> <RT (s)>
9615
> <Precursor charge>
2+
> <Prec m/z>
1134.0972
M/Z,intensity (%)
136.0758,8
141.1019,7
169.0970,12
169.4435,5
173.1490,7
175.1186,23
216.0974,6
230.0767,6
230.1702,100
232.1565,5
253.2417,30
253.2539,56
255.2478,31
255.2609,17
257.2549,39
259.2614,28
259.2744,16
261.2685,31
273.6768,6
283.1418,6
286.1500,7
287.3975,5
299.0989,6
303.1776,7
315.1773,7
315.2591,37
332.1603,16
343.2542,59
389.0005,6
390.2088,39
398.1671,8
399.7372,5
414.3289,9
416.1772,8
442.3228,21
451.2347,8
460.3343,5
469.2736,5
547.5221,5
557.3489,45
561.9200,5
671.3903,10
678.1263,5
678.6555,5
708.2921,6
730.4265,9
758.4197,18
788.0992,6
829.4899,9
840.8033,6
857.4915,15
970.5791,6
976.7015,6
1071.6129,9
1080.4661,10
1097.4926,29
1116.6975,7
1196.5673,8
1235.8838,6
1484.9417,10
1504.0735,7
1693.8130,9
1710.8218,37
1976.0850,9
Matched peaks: {"136.0758": "imm Y", "141.1019": "internal PA-CO", "169.0970": "internal PA", "175.1186": "y1", "216.0974": "internal SQ", "230.0767": "internal N(deam)N", "230.1702": "whole tag", "286.1500": "y2-NH3", "303.1776": "y2", "315.2591": "a1", "332.1603": "internal PAY", "343.2542": "b1", "390.2088": "y3", "414.3289": "a2", "416.1772": "internal VN(deam)NS", "442.3228": "b2", "557.3489": "b3", "671.3903": "b4", "730.4265": "a5", "758.4197": "b5", "857.4915": "b6", "970.5791": "b7", "1071.6129": "b8", "1080.4661": "y9-NH3", "1097.4926": "y9", "1196.5673": "y10", "1693.8130": "y15-NH3", "1710.8218": "y15"}
Sequences that fit:
#1 (tmt)-LVN(deam)NSVITVPAYFNDSQR (confidence 0.99)
Formula: C98[13C]4H160N25[15N]O32
Theoretical neutral mass: 2266.1797 Da
Error: +0.1 ppm

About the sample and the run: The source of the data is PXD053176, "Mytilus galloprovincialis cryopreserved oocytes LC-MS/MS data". The biological source of the sample is Mytilus galloprovincialis. The enzyme used for digestion was trypsin. These spectra were measured on LTQ Orbitrap Elite.